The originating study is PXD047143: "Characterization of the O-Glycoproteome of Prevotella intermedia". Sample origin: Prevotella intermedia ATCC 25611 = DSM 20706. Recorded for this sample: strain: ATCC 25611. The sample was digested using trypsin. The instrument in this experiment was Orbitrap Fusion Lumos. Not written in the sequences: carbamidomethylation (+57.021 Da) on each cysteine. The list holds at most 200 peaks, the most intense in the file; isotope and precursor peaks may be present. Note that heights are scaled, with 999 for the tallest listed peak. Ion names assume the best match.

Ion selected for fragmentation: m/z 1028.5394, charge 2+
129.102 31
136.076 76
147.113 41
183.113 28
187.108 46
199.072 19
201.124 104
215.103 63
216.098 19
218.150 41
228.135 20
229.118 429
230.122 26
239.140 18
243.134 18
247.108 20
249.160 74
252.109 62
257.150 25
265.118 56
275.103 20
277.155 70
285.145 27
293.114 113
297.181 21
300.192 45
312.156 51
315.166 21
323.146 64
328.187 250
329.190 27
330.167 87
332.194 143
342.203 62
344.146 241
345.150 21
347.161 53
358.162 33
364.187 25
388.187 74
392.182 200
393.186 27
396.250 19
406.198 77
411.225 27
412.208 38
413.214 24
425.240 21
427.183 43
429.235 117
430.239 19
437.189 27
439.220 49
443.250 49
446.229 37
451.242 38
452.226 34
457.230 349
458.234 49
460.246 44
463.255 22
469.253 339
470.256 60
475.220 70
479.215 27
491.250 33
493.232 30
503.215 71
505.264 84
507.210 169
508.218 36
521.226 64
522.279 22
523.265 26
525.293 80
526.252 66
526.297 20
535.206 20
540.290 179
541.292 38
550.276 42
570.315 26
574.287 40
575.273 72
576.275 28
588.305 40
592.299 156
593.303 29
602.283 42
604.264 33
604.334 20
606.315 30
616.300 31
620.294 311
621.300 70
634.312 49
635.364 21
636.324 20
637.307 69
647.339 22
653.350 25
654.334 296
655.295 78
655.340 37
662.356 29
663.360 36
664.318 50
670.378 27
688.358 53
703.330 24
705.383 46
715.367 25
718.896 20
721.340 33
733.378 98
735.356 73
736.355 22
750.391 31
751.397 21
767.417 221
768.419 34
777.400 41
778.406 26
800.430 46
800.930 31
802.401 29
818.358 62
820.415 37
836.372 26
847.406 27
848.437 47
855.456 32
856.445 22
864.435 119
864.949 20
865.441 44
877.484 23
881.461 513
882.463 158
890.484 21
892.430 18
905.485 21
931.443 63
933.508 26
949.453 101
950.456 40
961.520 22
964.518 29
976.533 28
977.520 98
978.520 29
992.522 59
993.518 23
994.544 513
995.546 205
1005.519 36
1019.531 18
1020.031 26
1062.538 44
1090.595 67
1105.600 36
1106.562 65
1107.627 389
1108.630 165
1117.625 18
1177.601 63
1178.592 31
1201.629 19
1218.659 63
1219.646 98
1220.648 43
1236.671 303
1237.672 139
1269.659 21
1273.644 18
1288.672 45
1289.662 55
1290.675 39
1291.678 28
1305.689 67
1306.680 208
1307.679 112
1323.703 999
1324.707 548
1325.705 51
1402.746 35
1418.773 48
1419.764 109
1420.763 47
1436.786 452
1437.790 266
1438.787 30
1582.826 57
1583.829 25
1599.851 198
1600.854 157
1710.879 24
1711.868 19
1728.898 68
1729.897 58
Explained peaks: 129.10: y1-H2O, 136.08: Y immonium, 147.11: y1, 187.11: int(DV-CO), 201.12: a2, 215.10: int(DV), 218.15: y2, 228.14: int(LN), 229.12: b2, 230.12: b2 iso1, 243.13: int(EL), 249.16: int(YL-CO), 252.11: int(HN), 265.12: int(EY-CO), 275.10: int(EY-H2O), 277.16: int(YL), 293.11: int(EY), 300.19: a3, 312.16: int(LSE-H2O), 315.17: y3-NH3, 323.15: int(NAH), 328.19: b3, 329.19: b3 iso1, 330.17: int(LSE), 332.19: y3, 344.15: int(DVE), 345.15: int(DVE) iso1, 364.19: int(YLS), 388.19: int(EYL-H2O), 392.18: int(VEY), 393.19: int(VEY) iso1, 406.20: int(EYL), 413.21: int(NLNA), 429.24: a4, 430.24: a4 iso1, 437.19: int(NAHN), 439.22: b4-H2O, 443.25: int(LSEL), 451.24: y4-H2O, 452.23: y4-NH3, 457.23: b4, 458.23: b4 iso1, 469.25: y4, 470.26: y4 iso1, 493.23: int(EYLS), 505.26: int(VEYL), 507.21: int(DVEY), 523.27: y5-NH3, 540.29: y5, 541.29: y5 iso1, 592.30: a5, 593.30: a5 iso1, 602.28: b5-H2O, 620.29: b5, 621.30: b5 iso1, 637.31: y6-NH3, 653.35: y12-H2O^2+, 654.33: y6, 655.34: y6 iso1, 662.36: y12^2+, 705.38: a6, 715.37: b6-H2O, 718.90: y13^2+, 733.38: b6, 750.39: y7-NH3, 751.40: y7-NH3 iso1, 767.42: y7, 768.42: y7 iso1, 800.43: y14^2+, 800.93: y14^2+ iso1, 802.40: b7-H2O, 820.42: b7, 856.45: y15-NH3^2+, 864.44: y8-NH3, 864.95: y15^2+, 865.44: y8-NH3 iso1, 881.46: y8, 882.46: y8 iso1, 905.49: y16-H2O^2+, 931.44: b8-H2O, 949.45: b8, 950.46: b8 iso1, 977.52: y9-NH3, 978.52: y9-NH3 iso1, 994.54: y9, 995.55: y9 iso1, 1019.53: p-H2O^2+, 1020.03: p-NH3^2+, 1062.54: b9, 1090.60: y10-NH3, 1107.63: y10, 1108.63: y10 iso1, 1218.66: y11-H2O, 1219.65: y11-NH3, 1220.65: y11-NH3 iso1, 1236.67: y11, 1237.67: y11 iso1, 1289.66: b11, 1290.68: b11 iso1, 1291.68: b11 iso2, 1305.69: y12-H2O, 1306.68: y12-NH3, 1307.68: y12-NH3 iso1, 1323.70: y12, 1324.71: y12 iso1, 1325.71: y12 iso2, 1402.75: b12, 1418.77: y13-H2O, 1419.76: y13-NH3, 1420.76: y13-NH3 iso1, 1436.79: y13, 1437.79: y13 iso1, 1438.79: y13 iso2, 1582.83: y14-NH3, 1583.83: y14-NH3 iso1, 1599.85: y14, 1600.85: y14 iso1, 1710.88: y15-H2O, 1711.87: y15-H2O iso1, 1728.90: y15, 1729.90: y15 iso1
Possible sequences: {"LDVEYLSELLNLNAHNAK": 0.99}
PTMs: none; Formula: C91H146N24O30; Mass error: +0.3 ppm; Explained intensity: 82%; Bonds covered: 16 of 17; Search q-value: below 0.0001; Measured neutral mass: 2055.064 Da